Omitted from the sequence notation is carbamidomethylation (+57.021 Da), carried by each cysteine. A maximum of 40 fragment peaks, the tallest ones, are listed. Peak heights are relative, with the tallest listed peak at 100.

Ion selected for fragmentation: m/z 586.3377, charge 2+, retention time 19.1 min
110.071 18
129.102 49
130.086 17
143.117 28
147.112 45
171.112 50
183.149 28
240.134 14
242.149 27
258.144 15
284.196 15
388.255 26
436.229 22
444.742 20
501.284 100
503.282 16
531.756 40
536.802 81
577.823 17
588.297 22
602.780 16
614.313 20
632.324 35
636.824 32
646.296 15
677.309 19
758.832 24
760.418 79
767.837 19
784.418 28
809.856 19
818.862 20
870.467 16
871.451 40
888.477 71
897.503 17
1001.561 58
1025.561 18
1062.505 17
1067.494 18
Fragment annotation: 147.112: y1 +K, 388.255: y3 +LQ, 503.282: y4 +D, 632.324: y5 +E, 760.418: y6 +K, 888.477: y7 +Q, 444.742: y7++, 1001.561: y8 +I, 501.284: y8++, 536.802: y9++ +A, 171.112: b2 +VA, 284.196: b3 +I, 784.418: b7, 897.503: b8 +L, 1025.561: b9 +Q, 129.102: y1-H2O, 130.086: y1-NH3, 258.144: y2-NH3, 614.313: y5-H2O, 870.467: y7-H2O, 871.451: y7-NH3, 436.229: y7-NH3++, 143.117: a2, 577.823: parent-NH3++, 242.149: IQ internal
Match: VAIQKEDLQK
Reliability: 99%
Competing matches: none found
Formula: C51H90N14O17 | Share of listed intensity explained: 74% | Backbone bonds with an ion: 9 of 9 | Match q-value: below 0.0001 | Source protein: Ras GTPase-activating protein 3 (RASA3, Q14644) | Protein positions: 95-104 | Measured neutral mass: 1170.661 Da

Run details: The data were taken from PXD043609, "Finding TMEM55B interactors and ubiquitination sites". Sample origin: Homo sapiens. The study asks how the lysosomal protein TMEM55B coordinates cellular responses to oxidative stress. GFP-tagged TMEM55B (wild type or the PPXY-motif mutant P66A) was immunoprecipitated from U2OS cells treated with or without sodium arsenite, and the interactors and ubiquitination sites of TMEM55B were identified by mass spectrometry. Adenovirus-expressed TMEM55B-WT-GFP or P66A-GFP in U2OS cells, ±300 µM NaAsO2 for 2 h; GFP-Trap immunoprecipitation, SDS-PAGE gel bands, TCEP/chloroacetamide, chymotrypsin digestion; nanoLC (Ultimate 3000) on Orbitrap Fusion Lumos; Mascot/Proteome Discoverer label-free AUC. Sample conditions: strain: U2OS; material: cells; genotype: overexpression of TMEM55B-GFP; extract: GFP immunoprecipitation, gel bands. Precursors were fragmented using HCD; instrument: Orbitrap Fusion Lumos.